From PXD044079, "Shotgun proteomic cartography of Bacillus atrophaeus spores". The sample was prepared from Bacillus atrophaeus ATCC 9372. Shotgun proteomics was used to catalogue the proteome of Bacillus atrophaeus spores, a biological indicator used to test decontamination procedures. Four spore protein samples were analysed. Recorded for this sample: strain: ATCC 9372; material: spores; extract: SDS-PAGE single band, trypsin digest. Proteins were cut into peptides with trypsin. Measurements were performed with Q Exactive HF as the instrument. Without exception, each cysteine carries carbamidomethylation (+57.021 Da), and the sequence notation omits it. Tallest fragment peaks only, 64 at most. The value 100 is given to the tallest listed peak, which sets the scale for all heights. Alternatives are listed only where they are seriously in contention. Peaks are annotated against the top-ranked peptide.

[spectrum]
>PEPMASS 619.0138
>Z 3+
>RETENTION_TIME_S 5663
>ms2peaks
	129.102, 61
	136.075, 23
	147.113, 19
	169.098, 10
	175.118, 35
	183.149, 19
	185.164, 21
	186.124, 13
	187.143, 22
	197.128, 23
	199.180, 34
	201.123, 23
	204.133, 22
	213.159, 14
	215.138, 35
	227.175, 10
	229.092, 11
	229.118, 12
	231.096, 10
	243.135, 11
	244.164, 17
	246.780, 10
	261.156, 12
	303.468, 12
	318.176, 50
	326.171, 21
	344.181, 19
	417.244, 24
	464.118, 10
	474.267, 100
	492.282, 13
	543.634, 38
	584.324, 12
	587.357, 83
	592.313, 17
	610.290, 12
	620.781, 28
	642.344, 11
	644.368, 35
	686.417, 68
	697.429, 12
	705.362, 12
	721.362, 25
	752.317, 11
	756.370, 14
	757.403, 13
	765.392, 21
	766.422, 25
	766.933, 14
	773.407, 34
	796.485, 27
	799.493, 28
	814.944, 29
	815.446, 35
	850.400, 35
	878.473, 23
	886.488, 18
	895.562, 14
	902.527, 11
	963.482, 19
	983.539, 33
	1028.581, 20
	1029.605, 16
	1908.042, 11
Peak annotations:
ion	m/z
y1	147.11
y2	204.13
y3	261.16
y4	318.18
y5	417.24
y6	474.27
y7	587.36
y8	686.42
y9	799.49
b2	215.14
b3	344.18
b6	642.34
y1-H2O	129.10
y2-H2O	186.12
b2-H2O	197.13
b3-H2O	326.17
a2	187.14
Best candidate: ITEIANNAGATIVIGVGGGK (confident)
Molecular formula: C80H139N23O27
Theoretical neutral mass: 1854.0211 Da
Mass error: -0.8 ppm
Bonds covered: 12 of 19
Protein: Glycerol dehydrogenase (gldA, A0ABM5LTC0)